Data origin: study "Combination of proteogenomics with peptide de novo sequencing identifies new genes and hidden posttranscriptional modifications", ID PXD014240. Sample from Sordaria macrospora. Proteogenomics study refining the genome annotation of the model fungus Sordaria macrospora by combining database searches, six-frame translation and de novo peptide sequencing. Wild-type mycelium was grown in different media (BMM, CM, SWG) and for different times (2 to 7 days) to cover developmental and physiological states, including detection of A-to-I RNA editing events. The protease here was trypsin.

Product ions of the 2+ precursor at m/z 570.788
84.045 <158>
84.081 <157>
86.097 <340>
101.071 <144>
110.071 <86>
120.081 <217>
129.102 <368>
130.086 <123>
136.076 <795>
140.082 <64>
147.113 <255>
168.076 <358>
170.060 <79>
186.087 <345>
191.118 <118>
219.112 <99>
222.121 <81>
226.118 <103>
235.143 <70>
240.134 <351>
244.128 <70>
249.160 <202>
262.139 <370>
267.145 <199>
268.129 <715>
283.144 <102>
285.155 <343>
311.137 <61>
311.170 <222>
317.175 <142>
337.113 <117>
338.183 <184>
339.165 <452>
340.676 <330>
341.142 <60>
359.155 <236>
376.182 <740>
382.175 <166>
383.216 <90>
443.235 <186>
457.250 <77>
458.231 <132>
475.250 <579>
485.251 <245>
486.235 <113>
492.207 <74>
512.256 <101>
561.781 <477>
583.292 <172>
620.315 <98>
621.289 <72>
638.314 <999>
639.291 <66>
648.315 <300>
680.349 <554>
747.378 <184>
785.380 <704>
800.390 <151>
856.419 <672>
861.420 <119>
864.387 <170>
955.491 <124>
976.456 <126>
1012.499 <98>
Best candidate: QGVAFYVNDK
Estimated confidence: 99%
Elemental formula: C52H77N13O16
Bond coverage: 9 of 9
Source protein: Transmembrane 9 superfamily member (SMACR_03025, A0A8S8ZL13)
Species: Sordaria macrospora
Neutral mass: 1139.561 Da
Peak labels:
84.045 <158> Imm-Q-NH3
84.081 <157> Imm-K-NH3
86.097 <340> n/a
101.071 <144> a(1)
110.071 <86> n/a
120.081 <217> Imm-F
129.102 <368> y(1)-H2O
130.086 <123> y(1)-NH3
136.076 <795> Imm-Y
140.082 <64> n/a
147.113 <255> y(1)
168.076 <358> b(2)-H2O
170.060 <79> n/a
186.087 <345> b(2)
191.118 <118> AF-CO internal
219.112 <99> AF internal
222.121 <81> n/a
226.118 <103> n/a
235.143 <70> n/a
240.134 <351> n/a
244.128 <70> y(2)-H2O
249.160 <202> n/a
262.139 <370> y(2)
267.145 <199> b(3)-H2O
268.129 <715> b(3)-NH3
283.144 <102> FY-CO internal
285.155 <343> b(3)
311.137 <61> FY internal
311.170 <222> n/a
317.175 <142> n/a
337.113 <117> n/a
338.183 <184> b(4)-H2O
339.165 <452> b(4)-NH3
340.676 <330> n/a
341.142 <60> n/a
359.155 <236> y(3)-NH3
376.182 <740> y(3)
382.175 <166> AFY internal
383.216 <90> n/a
443.235 <186> n/a
457.250 <77> n/a
458.231 <132> n/a
475.250 <579> y(4)
485.251 <245> b(5)-H2O
486.235 <113> b(5)-NH3
492.207 <74> YVND internal
512.256 <101> n/a
561.781 <477> precursor-H2O^2+
583.292 <172> n/a
620.315 <98> n/a
621.289 <72> y(5)-NH3
638.314 <999> y(5)
639.291 <66> n/a
648.315 <300> b(6)-H2O
680.349 <554> n/a
747.378 <184> b(7)-H2O
785.380 <704> y(6)
800.390 <151> n/a
856.419 <672> y(7)
861.420 <119> b(8)-H2O
864.387 <170> n/a
955.491 <124> y(8)
976.456 <126> b(9)-H2O
1012.499 <98> y(9)